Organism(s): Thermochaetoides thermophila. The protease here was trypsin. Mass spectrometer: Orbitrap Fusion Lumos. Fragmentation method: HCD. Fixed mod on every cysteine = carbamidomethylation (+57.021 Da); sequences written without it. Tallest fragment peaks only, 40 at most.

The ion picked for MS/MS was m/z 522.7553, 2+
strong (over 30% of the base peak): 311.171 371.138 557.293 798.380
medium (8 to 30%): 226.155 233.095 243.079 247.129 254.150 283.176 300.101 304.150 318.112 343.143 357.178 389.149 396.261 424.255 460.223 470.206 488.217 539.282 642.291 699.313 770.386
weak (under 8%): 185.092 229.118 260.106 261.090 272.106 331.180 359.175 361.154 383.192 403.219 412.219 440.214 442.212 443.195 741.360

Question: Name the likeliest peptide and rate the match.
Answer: {"EMGAVPGVGLD": "firm"}

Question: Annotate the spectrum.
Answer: y2-H2O (229.118); a2 (233.095); b2-H2O (243.079); y2 (247.129); internal VPG (254.150); internal MGA (260.106); b2 (261.090); b3-H2O (300.101); y3 (304.150); internal PGVG (311.171); b3 (318.112); internal MGAV (359.175); a4 (361.154); b4-H2O (371.138); b4 (389.149); y4 (403.219); internal PGVGL (424.255); a5 (460.223); b5-H2O (470.206); b5 (488.217); y6-H2O (539.282); y6 (557.293); b7 (642.291); b8 (741.360); a9 (770.386); b9 (798.380)

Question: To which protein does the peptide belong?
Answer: Mitochondrial import receptor subunit TOM20 (CTHT_0034620, G0S6E4, Chaetomium thermophilum), residues 175 to 185.